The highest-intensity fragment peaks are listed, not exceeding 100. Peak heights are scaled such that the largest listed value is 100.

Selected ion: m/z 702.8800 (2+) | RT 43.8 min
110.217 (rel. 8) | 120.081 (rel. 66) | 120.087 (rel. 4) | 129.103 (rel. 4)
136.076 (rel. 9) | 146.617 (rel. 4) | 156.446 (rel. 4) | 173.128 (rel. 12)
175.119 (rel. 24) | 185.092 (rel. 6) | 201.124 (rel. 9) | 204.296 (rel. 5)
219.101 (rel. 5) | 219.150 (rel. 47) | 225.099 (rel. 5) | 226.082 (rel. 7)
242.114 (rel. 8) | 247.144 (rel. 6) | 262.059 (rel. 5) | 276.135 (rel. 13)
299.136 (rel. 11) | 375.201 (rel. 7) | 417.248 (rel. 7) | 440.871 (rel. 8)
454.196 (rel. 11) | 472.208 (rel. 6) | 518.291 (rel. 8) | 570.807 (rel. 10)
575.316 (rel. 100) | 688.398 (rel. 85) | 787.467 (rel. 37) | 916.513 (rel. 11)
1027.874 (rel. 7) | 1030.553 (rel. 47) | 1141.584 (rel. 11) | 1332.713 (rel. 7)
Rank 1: VFQNEVLGTLQ(+0.98)R
Probability: 0.99
Calculated monoisotopic mass: 1403.7409 Da
Precursor error: +3.2 ppm
Bonds covered: 9 of 11
Source protein: Translation initiation factor eIF2B subunit epsilon (EIF2B5, Q13144)
Location: 552-563
Observed mass: 1403.745 Da
Fragment annotation: 175.119 is y1, 417.248 is y3, 518.291 is y4, 575.316 is y5, 688.398 is y6, 787.467 is y7, 916.513 is y8, 1030.553 is y9, 247.144 is b2, 375.201 is b3, 1141.584 is y10-NH3, 570.807 is y10-H2O(2+), 219.150 is a2, 276.135 is internal FQ, 120.081 is immonium F

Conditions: The biological source of the sample is Homo sapiens. enzyme=trypsin. Tandem mass spectra were obtained by HCD.